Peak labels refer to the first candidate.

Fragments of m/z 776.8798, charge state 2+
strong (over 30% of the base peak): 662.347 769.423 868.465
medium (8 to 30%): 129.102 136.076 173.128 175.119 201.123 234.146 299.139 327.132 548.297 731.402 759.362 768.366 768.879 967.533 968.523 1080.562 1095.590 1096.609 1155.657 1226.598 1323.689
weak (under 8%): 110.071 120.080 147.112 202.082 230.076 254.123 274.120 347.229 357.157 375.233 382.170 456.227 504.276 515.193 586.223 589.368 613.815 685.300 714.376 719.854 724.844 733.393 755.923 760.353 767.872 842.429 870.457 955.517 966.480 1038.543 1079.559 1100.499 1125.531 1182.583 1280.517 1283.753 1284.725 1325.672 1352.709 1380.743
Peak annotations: 175.119 is y1 +R | 375.233 is y3 +SL | 504.276 is y4 +E | 731.402 is y6 +NI | 868.465 is y7 +H | 967.533 is y8 +V | 1095.590 is y10 +GA | 548.297 is y10++ | 613.815 is y11++ +M | 1323.689 is y12 +P | 662.347 is y12++ | 719.854 is y13++ +D | 230.076 is b2 +ND | 327.132 is b3 +P | 515.193 is b5 +MG | 586.223 is b6 +A | 685.300 is b7 +V | 714.376 is y6-NH3 | 202.082 is a2 | 299.139 is a3 | 767.872 is p-H2O++ | 768.366 is p-NH3++ | 173.128 is internal SL-CO | 201.123 is internal SL | 357.157 is internal PMGA | 456.227 is internal PMGAV | 110.071 is H immonium
Plausible peptides:
#1 NDPMGAVHNIESLR [99%]
Modifications: none
Explained intensity: 57%
Bond coverage: 11 of 13
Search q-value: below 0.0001
Precursor neutral mass: 1551.745 Da
Residues the ladder does not order: N9-I10, S12-L13

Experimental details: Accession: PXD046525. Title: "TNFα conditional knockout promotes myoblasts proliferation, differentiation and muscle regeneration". Taxon: Mus musculus. The sample: material: primary myoblasts; genotype: floxed control (Tnf flox); time: 2 days differentiation; extract: cytoplasmic protein fraction. The peptides come from proteins digested with trypsin. Instrument: Orbitrap Exploris 480 (fragmentation by HCD).